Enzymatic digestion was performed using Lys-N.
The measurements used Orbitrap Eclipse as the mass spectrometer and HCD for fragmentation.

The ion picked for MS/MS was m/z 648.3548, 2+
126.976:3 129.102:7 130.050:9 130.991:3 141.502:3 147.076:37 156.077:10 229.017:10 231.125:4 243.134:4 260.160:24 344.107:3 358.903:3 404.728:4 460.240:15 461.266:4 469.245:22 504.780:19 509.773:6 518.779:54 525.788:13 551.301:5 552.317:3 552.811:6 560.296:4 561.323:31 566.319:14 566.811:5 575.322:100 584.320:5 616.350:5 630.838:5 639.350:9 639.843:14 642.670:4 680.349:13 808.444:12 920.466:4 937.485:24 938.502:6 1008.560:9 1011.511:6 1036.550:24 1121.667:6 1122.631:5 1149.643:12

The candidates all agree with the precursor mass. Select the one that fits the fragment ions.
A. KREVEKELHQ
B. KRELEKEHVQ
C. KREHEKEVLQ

The answer is C.

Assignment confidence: firm
Explained peaks: 130.050 [y1-NH3], 147.076 [y1], 243.134 [y2-NH3], 260.160 [y2], 404.728 [b6++], 460.240 [b7-H2O++], 469.245 [b7++], 509.773 [b8-H2O++], 518.779 [b8++], 551.301 [b4], 566.319 [b9-H2O++], 566.811 [b9-NH3++], 575.322 [b9++], 639.350 [prec-H2O++], 639.843 [prec-NH3++], 680.349 [b5], 808.444 [b6], 920.466 [b7-NH3], 937.485 [b7], 1008.560 [a8], 1011.511 [y8], 1036.550 [b8], 1149.643 [b9]